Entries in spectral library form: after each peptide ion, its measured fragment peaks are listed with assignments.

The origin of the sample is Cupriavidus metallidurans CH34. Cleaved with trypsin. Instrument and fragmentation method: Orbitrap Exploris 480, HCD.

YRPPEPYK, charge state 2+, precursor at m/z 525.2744
110.0714 5
112.0505 5
115.0868 5
116.0703 2
120.0802 2
122.9224 2
129.0659 9
129.1020 37 y1-H2O
130.0861 39 y1-NH3
133.0423 2
133.0609 6
136.0624 4
136.0757 20 Imm-Y
143.0812 3
147.0756 2
147.1125 44 y1
147.1270 2
152.0569 4
153.4824 2
155.0823 3
157.0969 22
175.1191 3
178.2218 2
183.1131 6
192.1383 2
195.1127 3 internal-PP
197.1277 2
200.1036 5
212.1383 2
227.1028 4 internal-PE
228.1348 11
233.1279 23 internal-PY-CO
243.6440 9
257.6434 3 b4++
261.1239 12 internal-PY
272.0695 4
283.1354 2
292.1667 3 y2-H2O
294.1487 6
296.1583 3
303.1447 45 b2-NH3
308.1668 5
310.1762 16 y2
311.1751 3
312.0502 2
320.1711 29 b2
322.1618 13 b5++
324.1543 11 internal-PPE
328.1625 2
341.1824 2
356.6938 2
359.1915 2
370.6903 13 b6++
405.1794 3
407.2277 30 y3
417.2250 4 b3
423.1880 4
438.7202 2
458.2594 3
480.2534 2 internal-RPPE
504.2381 2
522.2662 4
556.2772 6
584.2731 3 internal-PPEPY
587.3071 2
599.3267 2
602.2848 3
615.3240 36 a5
626.3048 2
633.3151 3 y5
643.3192 100 b5
651.3042 3
661.3235 2
662.3076 4
688.3547 7
712.3702 4 y6-H2O
725.6212 2
730.3755 20 y6
740.3743 5 b6
752.3472 8
759.3879 5
761.3687 3
823.3882 4
830.4302 3
869.4407 2 y7-NH3
875.4394 42 a7
886.4871 3 y7
887.4505 12
894.4199 5
903.4333 15 b7
920.4672 4
921.4457 5
922.4609 3
951.4471 9
Est. probability: 99%

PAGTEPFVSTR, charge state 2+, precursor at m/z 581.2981
129.0658 2 internal-AG
129.1021 3
130.0648 13
130.0856 2
132.0806 5
136.0755 19
141.0659 3 internal-GT-H2O
141.1022 66 a2
141.1163 3
143.0813 11
143.1181 6
147.1133 2
158.0922 9 y1-NH3
159.0762 10 internal-GT
159.0914 57
159.1091 2
169.0782 2
169.0971 41 b2
171.1126 4
173.1286 3
175.1188 34 y1
183.1127 2
183.1496 3
185.1647 2
187.0682 7
187.0903 6
200.1035 2
201.1237 4
212.1031 6
213.0856 3
216.1136 4
217.1353 3 internal-PF-CO
226.1184 21 b3
229.1188 4
230.1160 3
242.1495 2
244.1083 5
245.1297 6 internal-PF
270.1090 3 internal-GTE-H2O
271.1765 4
272.1767 6
276.1671 3 y2
283.1410 4
288.1196 3 internal-GTE
288.2038 2
299.1723 4 a4
309.1560 10 b4-H2O
314.1136 3
327.1677 8 b4
336.1203 3
341.1475 4
344.1974 3 internal-PFV
346.1740 2 y3-NH3
353.6982 5 y6++
359.1380 3
363.1992 9 y3
367.1500 2
375.2356 5
398.1683 3
410.2072 3
420.1890 3
424.1615 4
428.2167 5 a5
438.1976 7 b5-H2O
445.2374 3 y4-NH3
456.2098 7 b5
460.1516 5
462.1921 2
462.2671 24 y4
477.1695 2
524.2464 5
533.3043 20
604.3403 21
609.3376 6 y5
637.3234 3
689.3676 6 y6-NH3
701.3548 4
702.3557 4
706.2263 2
706.3877 100 y6
719.3669 34
721.3923 3
817.4205 4 y7-H2O
832.4515 6
833.4521 7
835.4321 18 y7
907.3700 3
908.3856 2
936.4773 13 y8
975.4901 6 y9-H2O
993.4992 66 y9
994.7659 2
1018.5231 3
1019.5300 4
1020.5120 3
1046.5363 6 y10-H2O
1047.5208 4 y10-NH3
1064.2437 2
1064.5354 60 y10
1074.5176 4
Est. probability: 99%

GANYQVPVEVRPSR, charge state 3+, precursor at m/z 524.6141
155.1179 10
157.0946 13
157.1089 9 y1-H2O
157.1332 5
158.0918 14 y1-NH3
159.0761 6
159.0914 5
169.1335 11
172.1148 9
175.1186 68 y1
183.1120 9
183.1492 9
184.1079 5
185.0915 15
186.0872 8
186.1236 6
197.1288 10
200.1393 14
201.1224 5
204.1333 15
211.1432 7
212.1034 5
217.1369 21
218.1498 5
219.1158 22
219.1486 15
225.1707 12
230.1138 5
233.0917 8
243.1066 13 b3
247.1086 8
250.1186 14
260.1963 6
261.0869 9
265.1180 5
269.1239 6
287.1346 5
288.2023 5
292.1288 10
294.1811 10
307.6902 15 y5++
312.1785 14
319.1600 8
376.1541 5
406.1694 13 b4
432.2384 17
440.3000 5
446.2343 15
461.7618 8 y8-NH3++
470.2718 100 y8++
470.3566 6
481.7537 5
515.2964 51
519.8051 54 y9++
554.2593 5
556.2847 5
565.2745 9
574.8312 6 y10-H2O++
575.3228 24 y10-NH3++
583.8348 30 y10++
596.3915 13
597.3856 5
614.3745 6 y5
655.3160 10
664.3359 13
665.3678 20 y11++
670.3555 8
674.3634 5
688.3315 5
705.3592 7
713.8720 5 y12-NH3++
715.4630 8
716.4548 5
722.3895 7 y12++
726.4002 10
743.4518 9
744.4585 11
754.4051 16
777.4158 14
778.4302 9
783.4445 6
786.3978 7
787.3914 8
803.4197 15
810.3715 5
818.3815 12
825.4538 6 y7-NH3
844.4994 16
863.4474 7
872.4966 21
874.4937 6
890.5110 18
900.4797 6
901.4916 6
904.4752 5
912.4758 6
919.4283 7
922.5103 11 y8-NH3
939.5388 23 y8
987.5607 10
Est. probability: 99%

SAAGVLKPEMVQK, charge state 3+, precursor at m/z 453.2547
141.0657 5 b2-H2O
142.1222 5
143.0812 5
147.1127 63 y1
155.0814 6
157.0970 9
158.0926 7
159.0764 100 b2
159.0913 6
159.1118 20
173.0919 19
173.1282 15
175.1187 29
183.0764 5
183.1126 7
185.0920 5
185.1648 8
187.1091 7
187.1437 17
193.0969 20
196.1455 5
197.1285 29
200.1034 6 internal-AAG
200.1391 9
201.1233 10
212.1039 5 b3-H2O
215.1385 5
217.1373 8
218.1502 24
225.1242 9
227.1023 14
228.1338 40 internal-AGV
230.1143 7 b3
235.1086 5
240.1344 8
242.1859 22
245.0770 14
246.1561 6
251.1384 6
257.1619 15 y2-H2O
258.1448 24 y2-NH3
268.1638 9
269.1227 5 b4-H2O
275.1718 14 y2
285.1012 7
287.1362 8 b4
289.1616 5
297.0874 5
313.2218 5
328.1691 5
341.2213 5
354.1645 6
358.1419 19 internal-PEM
365.2178 29
374.2386 8 y3
429.2200 5
430.2370 10 y7++
444.2059 22
457.2112 19 internal-PEMV
460.2897 6
469.1909 41
474.2413 9
480.2451 14
505.2879 16 y4
516.3122 8
523.2028 13
533.2819 11
534.2716 5
539.2558 17
564.8242 15 y10++
568.2787 6
571.3222 5
585.2865 13
588.2648 7
591.2788 18
593.3063 6
600.3491 9 y11++
609.2827 14
616.2569 6
619.3657 9
634.3218 6 y5
664.3443 13
686.3284 23
687.3645 5
688.3897 6
689.3958 14
690.4058 31
704.3620 5
713.3652 9 y6-H2O
714.3497 10 y6-NH3
719.3532 6
731.3750 83 y6
773.4026 11
790.4393 7
791.4566 16
826.4502 10
833.4023 84
859.4708 20 y7
925.5121 8
972.5542 10 y8
Est. probability: 99%